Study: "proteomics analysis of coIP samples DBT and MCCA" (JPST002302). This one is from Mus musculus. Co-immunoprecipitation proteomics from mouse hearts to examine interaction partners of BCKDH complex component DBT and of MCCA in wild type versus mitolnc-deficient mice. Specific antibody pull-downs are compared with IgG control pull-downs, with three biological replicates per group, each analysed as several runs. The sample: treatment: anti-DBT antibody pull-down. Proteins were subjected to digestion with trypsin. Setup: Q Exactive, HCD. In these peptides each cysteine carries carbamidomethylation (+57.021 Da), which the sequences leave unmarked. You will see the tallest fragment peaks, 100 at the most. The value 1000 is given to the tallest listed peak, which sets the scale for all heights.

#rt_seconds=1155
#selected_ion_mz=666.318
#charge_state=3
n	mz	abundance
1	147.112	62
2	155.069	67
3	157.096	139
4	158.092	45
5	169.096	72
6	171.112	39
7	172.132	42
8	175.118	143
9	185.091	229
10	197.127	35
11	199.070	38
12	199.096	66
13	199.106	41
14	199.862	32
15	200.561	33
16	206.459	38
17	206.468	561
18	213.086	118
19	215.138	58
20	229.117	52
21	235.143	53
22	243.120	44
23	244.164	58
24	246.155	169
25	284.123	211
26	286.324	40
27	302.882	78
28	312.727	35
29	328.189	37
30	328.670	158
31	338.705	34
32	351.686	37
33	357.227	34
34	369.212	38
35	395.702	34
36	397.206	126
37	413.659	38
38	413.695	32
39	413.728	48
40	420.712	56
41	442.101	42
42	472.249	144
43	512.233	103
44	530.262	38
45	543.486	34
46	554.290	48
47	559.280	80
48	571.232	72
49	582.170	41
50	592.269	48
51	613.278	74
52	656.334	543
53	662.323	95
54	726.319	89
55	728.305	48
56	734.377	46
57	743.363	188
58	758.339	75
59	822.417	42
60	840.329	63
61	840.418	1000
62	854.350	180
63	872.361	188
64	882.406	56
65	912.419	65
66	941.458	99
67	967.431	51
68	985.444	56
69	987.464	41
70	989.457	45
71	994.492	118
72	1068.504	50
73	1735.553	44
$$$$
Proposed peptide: DPALDTN(+0.98)GSLATPSPSPEAR, probability 0.98
Formula: C83H133N23O34; Share of listed intensity explained: 62%; Cleavages seen: 16 of 19; Source protein: LIM domain-binding protein 3 (Ldb3, Q9JKS4); Taxon: Mus musculus; Neutral mass: 1995.932 Da; Order taken from the database: D1-P2, G8-S9, P17-E18
Ions assigned:
  175.118 y1
  246.155 y2
  472.249 y4
  559.280 y5
  656.334 y6
  328.670 y6^2
  743.363 y7
  840.418 y8
  420.712 y8^2
  941.458 y9
  213.086 b2
  284.123 b3
  397.206 b4
  512.233 b5
  613.278 b6
  728.305 b7
  872.361 b9
  985.444 b10
  158.092 y1-17
  994.492 y10-18
  554.290 y11-18^2
  854.350 b9-18
  967.431 b10-18
  185.091 a2
  369.212 a4
  169.096 internal PA
  171.112 internal TP-28
  199.106 internal TP
  229.117 internal LD